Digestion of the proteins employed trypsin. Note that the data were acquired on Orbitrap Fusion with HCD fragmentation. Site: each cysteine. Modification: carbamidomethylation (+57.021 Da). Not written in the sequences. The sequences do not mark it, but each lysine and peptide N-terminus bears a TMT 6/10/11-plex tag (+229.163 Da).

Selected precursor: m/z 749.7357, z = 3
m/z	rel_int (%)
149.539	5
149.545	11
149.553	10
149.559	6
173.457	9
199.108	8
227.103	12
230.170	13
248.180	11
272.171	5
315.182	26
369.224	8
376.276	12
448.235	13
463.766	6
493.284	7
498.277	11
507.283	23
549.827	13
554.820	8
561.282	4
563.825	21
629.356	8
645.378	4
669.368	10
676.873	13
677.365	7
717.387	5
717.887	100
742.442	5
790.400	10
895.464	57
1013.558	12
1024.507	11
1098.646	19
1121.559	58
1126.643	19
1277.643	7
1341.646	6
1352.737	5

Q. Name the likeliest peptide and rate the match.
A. RQDLPSSLPEPETQAPPR, confident

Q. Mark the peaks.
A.
199.11: internal PE-CO
227.10: internal PE
230.17: cleaved tag
272.17: y2
315.18: b3^2+
369.22: y3
448.24: y8^2+
463.77: b6^2+
498.28: b7-H2O^2+
507.28: b7^2+
554.82: b8-H2O^2+
561.28: y10^2+
563.83: b8^2+
629.36: b3
669.37: y6
676.87: b10^2+
742.44: b4
895.46: y8
1013.56: b7
1024.51: y9
1098.65: a8
1121.56: y10
1126.64: b8
1352.74: b10

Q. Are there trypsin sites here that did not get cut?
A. Missed after R1; count 1.

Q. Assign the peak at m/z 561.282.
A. Ion: y10^2+. m/z: 561.282. Corresponds to the last 10 residues (PEPETQAPPR), charge 2+.